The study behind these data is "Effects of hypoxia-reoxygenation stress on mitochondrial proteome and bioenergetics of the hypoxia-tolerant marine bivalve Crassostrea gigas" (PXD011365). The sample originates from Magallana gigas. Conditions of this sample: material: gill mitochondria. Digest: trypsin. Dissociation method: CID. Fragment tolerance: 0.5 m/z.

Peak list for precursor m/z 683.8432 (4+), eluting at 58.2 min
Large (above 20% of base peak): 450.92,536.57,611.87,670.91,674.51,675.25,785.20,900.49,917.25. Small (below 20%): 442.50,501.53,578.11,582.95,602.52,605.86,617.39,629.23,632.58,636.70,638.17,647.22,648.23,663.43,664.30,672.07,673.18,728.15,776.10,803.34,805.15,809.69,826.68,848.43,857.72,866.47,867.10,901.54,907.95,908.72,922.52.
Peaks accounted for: y5 = 617.39, y6 +G = 674.51, y7 +E = 803.34, y8 +P = 900.49, y8++ = 450.92, y9++ +T = 501.53, y10++ +Y = 582.95, b6 = 647.22, b15++ = 785.20, b16++ +Y = 866.47, b17++ +T = 917.25, b6-H2O = 629.23, b15-H2O++ = 776.10, b17-H2O++ = 907.95, b6 isotope = 648.23, y8 isotope = 901.54
First choice: ATDM(ox)VIPGNGKLELIYTPEGGQEQR
Match confidence: fairly confident
PTMs: oxidation on M4
Precursor error: -1.8 ppm
Matched intensity: 52%
Bonds covered: 7 of 24
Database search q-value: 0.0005
Order taken from the database: A1-I6, P7-I15, G21-R25